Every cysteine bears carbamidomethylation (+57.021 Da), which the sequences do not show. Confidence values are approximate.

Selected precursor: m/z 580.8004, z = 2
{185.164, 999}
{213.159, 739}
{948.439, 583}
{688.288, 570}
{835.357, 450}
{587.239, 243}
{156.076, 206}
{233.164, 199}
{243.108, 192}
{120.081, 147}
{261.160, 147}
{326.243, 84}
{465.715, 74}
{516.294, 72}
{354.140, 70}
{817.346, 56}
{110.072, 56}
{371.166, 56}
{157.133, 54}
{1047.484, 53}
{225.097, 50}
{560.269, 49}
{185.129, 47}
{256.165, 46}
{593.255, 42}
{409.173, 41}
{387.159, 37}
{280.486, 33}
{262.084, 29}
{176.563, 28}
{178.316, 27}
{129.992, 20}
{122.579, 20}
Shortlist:
1. LVLFTSEQSH 99%
Chemical formula: C52H81N13O17; Precursor mass error: -0.9 ppm; Bonds covered: 7 of 9; Species: Homo sapiens; Precursor neutral mass: 1159.586 Da
Explained peaks:
* 156.076 = y1
* 243.108 = y2
* 371.166 = y3
* 587.239 = y5
* 688.288 = y6
* 835.357 = y7
* 948.439 = y8
* 213.159 = b2
* 326.243 = b3
* 225.097 = y2-H2O
* 354.140 = y3-NH3
* 817.346 = y7-H2O
* 409.173 = y7-H2O^2
* 465.715 = y8-H2O^2
* 185.164 = a2
* 233.164 = internal LF-CO
* 261.160 = internal LF
* 110.072 = immonium H
* 120.081 = immonium F

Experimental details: Sample source (organism): Homo sapiens. Fragmentation | HCD.